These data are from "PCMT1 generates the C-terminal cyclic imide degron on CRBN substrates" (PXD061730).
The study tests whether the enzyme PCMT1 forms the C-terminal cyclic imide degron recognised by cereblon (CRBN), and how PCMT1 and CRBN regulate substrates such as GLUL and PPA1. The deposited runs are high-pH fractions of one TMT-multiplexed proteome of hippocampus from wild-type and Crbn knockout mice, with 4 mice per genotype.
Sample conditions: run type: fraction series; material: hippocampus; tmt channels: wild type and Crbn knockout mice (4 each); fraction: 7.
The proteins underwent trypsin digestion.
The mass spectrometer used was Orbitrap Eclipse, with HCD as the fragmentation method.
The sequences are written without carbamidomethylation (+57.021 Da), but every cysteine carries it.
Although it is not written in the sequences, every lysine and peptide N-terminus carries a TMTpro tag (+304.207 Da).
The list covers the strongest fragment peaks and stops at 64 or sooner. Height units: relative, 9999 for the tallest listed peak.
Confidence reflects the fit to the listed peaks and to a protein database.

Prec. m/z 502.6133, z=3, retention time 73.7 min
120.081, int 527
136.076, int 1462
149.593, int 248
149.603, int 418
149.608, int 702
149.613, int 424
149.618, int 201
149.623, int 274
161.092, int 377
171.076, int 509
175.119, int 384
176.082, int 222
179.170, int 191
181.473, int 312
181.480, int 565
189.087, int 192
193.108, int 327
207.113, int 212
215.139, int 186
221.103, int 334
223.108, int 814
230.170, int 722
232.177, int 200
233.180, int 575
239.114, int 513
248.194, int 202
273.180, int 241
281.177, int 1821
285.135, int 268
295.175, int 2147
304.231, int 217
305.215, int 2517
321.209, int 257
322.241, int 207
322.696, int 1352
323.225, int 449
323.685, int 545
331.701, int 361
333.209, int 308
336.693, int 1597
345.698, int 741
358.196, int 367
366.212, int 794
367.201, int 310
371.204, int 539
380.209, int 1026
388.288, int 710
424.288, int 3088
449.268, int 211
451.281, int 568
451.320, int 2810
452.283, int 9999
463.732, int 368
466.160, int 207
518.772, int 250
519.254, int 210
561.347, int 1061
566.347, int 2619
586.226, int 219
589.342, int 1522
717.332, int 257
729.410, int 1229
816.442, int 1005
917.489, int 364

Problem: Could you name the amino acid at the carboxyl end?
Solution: Lysine (K)

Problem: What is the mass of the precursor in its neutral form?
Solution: M = (m/z − 1.00728) × 3 = 1504.818 Da.

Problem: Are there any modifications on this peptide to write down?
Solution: No modification to report.

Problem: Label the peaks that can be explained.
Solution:
mz,ion
451.320,y1
566.347,y2
729.410,y3
816.442,y4
917.489,y5
452.283,b1
589.342,b2
295.175,b2^2
345.698,b3^2
518.772,y6-H2O^2
336.693,b3-H2O^2
380.209,b4-H2O^2
519.254,b6-H2O^2
424.288,a1
561.347,a2
161.092,int. TS-CO
171.076,int. TS-H2O
189.087,int. TS
221.103,int. HT-H2O
239.114,int. HT
120.081,immonium F
136.076,immonium Y
305.215,intact tag

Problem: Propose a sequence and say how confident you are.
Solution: FHTSYDK
How sure: very high, 99%

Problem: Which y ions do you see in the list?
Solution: y1, y2, y3, y4 and y5.

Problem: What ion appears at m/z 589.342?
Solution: The ion b2 accounts for m/z 589.342: the first 2 residues (FH), charge 1+.